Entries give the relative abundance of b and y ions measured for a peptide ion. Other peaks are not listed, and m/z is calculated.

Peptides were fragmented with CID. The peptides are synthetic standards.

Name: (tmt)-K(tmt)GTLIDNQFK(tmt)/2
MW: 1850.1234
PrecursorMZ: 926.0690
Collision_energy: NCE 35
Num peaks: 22
376.276 12 y1
523.344 11 y2
543.850 4 b6(2+)
587.428 17 b1
600.871 3 b7(2+)
644.450 4 b2
651.403 6 y3
664.901 5 b8(2+)
738.435 2 b9(2+)
745.497 6 b3
765.446 88 y4
858.581 13 b4
880.473 16 y5
971.665 13 b5
993.557 9 y6
1086.692 100 b6
1106.641 6 y7
1200.735 6 b7
1207.688 4 y8
1264.710 23 y9
1328.794 9 b8
1475.862 8 b9

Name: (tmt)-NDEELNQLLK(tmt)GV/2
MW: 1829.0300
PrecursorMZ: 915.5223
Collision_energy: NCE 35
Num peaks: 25
344.213 4 b1
443.800 3 y6(2+)
459.240 32 b2
532.366 18 y3
557.363 9 y8(2+)
588.283 11 b3
645.450 15 y4
686.406 5 y10(2+)
717.325 17 b4
743.919 3 y11(2+)
758.534 13 y5
828.472 100 b10(2+)
830.409 15 b5
856.983 27 b11(2+)
886.592 15 y6
944.452 7 b6
1000.635 11 y7
1072.511 14 b7
1113.719 12 y8
1185.595 17 b8
1242.762 11 y9
1298.679 17 b9
1371.804 17 y10
1486.831 4 y11
1655.937 3 b10

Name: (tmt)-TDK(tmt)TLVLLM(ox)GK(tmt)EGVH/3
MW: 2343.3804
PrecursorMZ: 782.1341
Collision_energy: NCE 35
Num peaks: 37
312.167 5 y3
331.218 3 b1
399.737 3 y5(2+)
402.255 3 b3(2+)
428.248 5 y6(2+)
441.209 5 y4
446.245 16 b2
452.779 11 b4(2+)
501.766 5 y7(2+)
509.321 31 b5(2+)
558.855 46 b6(2+)
614.850 18 y9(2+)
615.397 87 b7(2+)
664.384 3 y10(2+)
671.939 87 b8(2+)
720.926 39 y11(2+)
745.457 36 b9(2+)
771.450 8 y12(2+)
773.968 11 b10(2+)
798.467 5 y5
803.503 3 b3
855.489 26 y6
904.550 7 b4
950.079 13 y13(2+)
952.596 21 b11(2+)
1002.524 20 y7
1007.592 5 y14(2+)
1017.118 20 b12(2+)
1017.634 21 b5
1045.629 20 b13(2+)
1095.163 100 b14(2+)
1115.608 13 y8
1116.703 18 b6
1228.692 8 y9
1229.787 8 b7
1327.760 3 y10
1342.871 5 b8

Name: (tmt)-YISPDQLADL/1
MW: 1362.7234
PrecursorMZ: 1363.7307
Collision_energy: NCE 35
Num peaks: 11
393.234 5 b1
506.318 15 b2
593.350 24 b3
771.388 6 y7
805.429 65 b5
858.420 5 y8
933.488 24 b6
971.504 2 y9
1046.572 34 b7
1117.609 31 b8
1232.636 100 b9

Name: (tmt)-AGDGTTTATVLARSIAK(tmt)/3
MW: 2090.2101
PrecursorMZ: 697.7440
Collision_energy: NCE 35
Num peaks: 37
301.207 4 b1
358.229 2 b2
376.276 11 y1
437.787 1 y6(2+)
447.313 13 y2
473.256 38 b3
494.329 9 y7(2+)
530.277 3 b4
543.863 11 y8(2+)
560.397 7 y3
594.387 2 y9(2+)
629.906 4 y10(2+)
631.325 3 b5
647.429 18 y4
680.430 5 y11(2+)
722.901 11 b13(2+)
730.954 3 y12(2+)
732.373 7 b6
766.418 4 b14(2+)
781.477 3 y13(2+)
803.530 2 y5
809.988 100 y14(2+)
822.960 4 b15(2+)
833.420 3 b7
858.478 15 b16(2+)
867.502 12 y15(2+)
874.567 4 y6
896.012 23 y16(2+)
904.457 3 b8
987.651 8 y7
1005.505 4 b9
1086.720 3 y8
1104.573 4 b10
1187.767 1 y9
1217.657 2 b11
1258.804 1 y10
1460.900 1 y12

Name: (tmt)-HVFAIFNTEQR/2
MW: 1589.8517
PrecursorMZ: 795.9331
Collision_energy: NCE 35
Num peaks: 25
303.178 28 y2
367.229 51 b1
432.220 2 y3
466.298 49 b2
472.781 2 b6(2+)
489.754 8 y8(2+)
529.803 3 b7(2+)
533.268 7 y4
580.327 2 b8(2+)
612.822 3 y10(2+)
613.366 37 b3
644.848 5 b9(2+)
647.311 13 y5
684.403 55 b4
708.877 5 b10(2+)
797.487 4 b5
907.463 24 y7
944.556 14 b6
978.500 37 y8
1058.599 11 b7
1125.569 100 y9
1159.646 5 b8
1224.637 69 y10
1288.689 28 b9
1416.747 11 b10

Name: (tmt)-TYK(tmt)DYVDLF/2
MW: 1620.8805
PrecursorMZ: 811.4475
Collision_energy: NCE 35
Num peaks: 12
483.787 32 b4(2+)
565.318 10 b5(2+)
614.853 12 b6(2+)
646.342 33 y8(2+)
656.329 2 y5
672.366 100 b7(2+)
728.908 25 b8(2+)
771.356 1 y6
966.566 4 b4
1129.629 1 b5
1228.698 1 b6
1291.677 1 y8

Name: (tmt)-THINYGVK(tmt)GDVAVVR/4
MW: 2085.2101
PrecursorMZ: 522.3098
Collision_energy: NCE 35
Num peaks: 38
175.119 3 y1
234.642 4 b2(2+)
274.187 1 y2
291.184 9 b3(2+)
331.218 3 b1
348.206 80 b4(2+)
373.256 4 y3
391.250 2 y9(3+)
429.737 22 b5(2+)
444.293 14 y4
458.248 57 b6(2+)
464.612 6 y11(3+)
468.277 80 b2
476.950 4 b9(3+)
502.626 5 y12(3+)
507.782 8 b7(2+)
515.293 6 b10(3+)
536.837 74 y8(2+)
540.321 7 y13(3+)
543.361 27 y5
548.315 12 b11(3+)
571.994 7 b12(3+)
581.361 15 b3
586.007 2 y14(3+)
586.372 27 y9(2+)
605.017 5 b13(3+)
614.882 66 y10(2+)
638.040 4 b14(3+)
658.388 5 y6
686.411 6 b8(2+)
695.404 7 b4
696.414 97 y11(2+)
715.410 17 y7
753.435 100 y12(2+)
809.978 3 y13(2+)
857.488 2 b12(2+)
907.022 1 b13(2+)
915.489 2 b6

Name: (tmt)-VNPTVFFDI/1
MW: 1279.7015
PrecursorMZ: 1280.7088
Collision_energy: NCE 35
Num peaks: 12
394.197 1 y3
443.282 22 b2
540.334 4 b3
541.266 2 y4
640.334 2 y5
641.382 30 b4
740.450 78 b5
838.435 8 y7
887.519 66 b6
952.477 5 y8
1034.587 55 b7
1149.614 100 b8

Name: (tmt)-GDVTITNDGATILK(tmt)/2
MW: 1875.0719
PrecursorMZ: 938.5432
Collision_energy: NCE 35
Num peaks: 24
287.192 2 b1
376.276 25 y1
402.219 34 b2
489.360 27 y2
501.287 15 b3
602.444 41 y3
688.403 2 y11(2+)
703.492 16 y4
715.419 29 b5
774.529 5 y5
816.466 13 b6
831.550 100 y6
946.577 6 y7
1045.536 87 b8
1060.620 16 y8
1102.558 5 b9
1161.668 45 y9
1173.595 12 b10
1274.643 21 b11
1375.799 17 y11
1387.727 8 b12
1474.868 18 y12
1500.811 15 b13
1589.895 2 y13

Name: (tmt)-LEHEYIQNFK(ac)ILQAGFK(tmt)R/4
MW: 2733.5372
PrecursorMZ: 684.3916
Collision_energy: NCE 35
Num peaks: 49
305.182 11 b3(2+)
312.526 2 y6(3+)
343.254 3 b1
368.737 3 y4(2+)
369.703 49 b4(2+)
404.256 3 y5(2+)
444.617 3 y9(3+)
451.234 76 b5(2+)
468.285 9 y6(2+)
472.297 11 b2
493.640 18 y10(3+)
507.777 31 b6(2+)
524.827 24 y7(2+)
531.654 3 y11(3+)
532.377 2 y2
562.973 8 b11(3+)
571.806 21 b7(2+)
574.340 7 y12(3+)
581.369 36 y8(2+)
600.668 3 b12(3+)
609.356 23 b3
612.035 7 y13(3+)
628.827 32 b8(2+)
643.354 7 b13(3+)
666.422 61 y9(2+)
667.033 19 b14(3+)
702.361 15 b9(2+)
709.404 1 y15(3+)
738.398 15 b4
739.956 47 y10(2+)
755.090 2 y16(3+)
787.414 12 b10(2+)
796.977 100 y11(2+)
798.104 31 y17(3+)
807.504 2 y5
843.956 9 b11(2+)
854.149 6 b17(3+)
861.007 90 y12(2+)
900.498 5 b12(2+)
901.462 14 b5
917.549 39 y13(2+)
935.562 1 y6
964.528 2 b13(2+)
999.080 18 y14(2+)
1000.046 11 b14(2+)
1014.546 12 b6
1048.646 1 y7
1063.602 3 y15(2+)
1142.604 2 b7

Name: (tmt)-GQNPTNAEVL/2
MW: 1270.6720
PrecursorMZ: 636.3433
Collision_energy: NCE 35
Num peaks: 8
231.170 15 y2
431.250 15 y4
529.293 46 b3
727.394 15 b5
743.393 23 y7
841.437 54 b6
912.474 23 b7
1041.516 100 b8

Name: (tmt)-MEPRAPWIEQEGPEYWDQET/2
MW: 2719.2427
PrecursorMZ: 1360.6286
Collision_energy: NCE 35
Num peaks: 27
490.253 11 b2
734.384 2 b10(2+)
743.407 3 b4
798.906 5 b11(2+)
814.444 3 b5
827.416 3 b12(2+)
841.336 1 y6
875.943 3 b13(2+)
940.464 18 b14(2+)
970.379 2 y7
1021.996 15 b15(2+)
1067.432 3 y8
1097.576 4 b7
1115.035 7 b16(2+)
1116.006 5 y18(2+)
1124.453 5 y9
1172.549 100 b17(2+)
1180.527 1 y19(2+)
1210.660 8 b8
1236.578 16 b18(2+)
1301.099 36 b19(2+)
1339.703 10 b9
1467.762 6 b10
1596.804 17 b11
1653.826 5 b12
1879.921 5 b14
1906.813 1 y15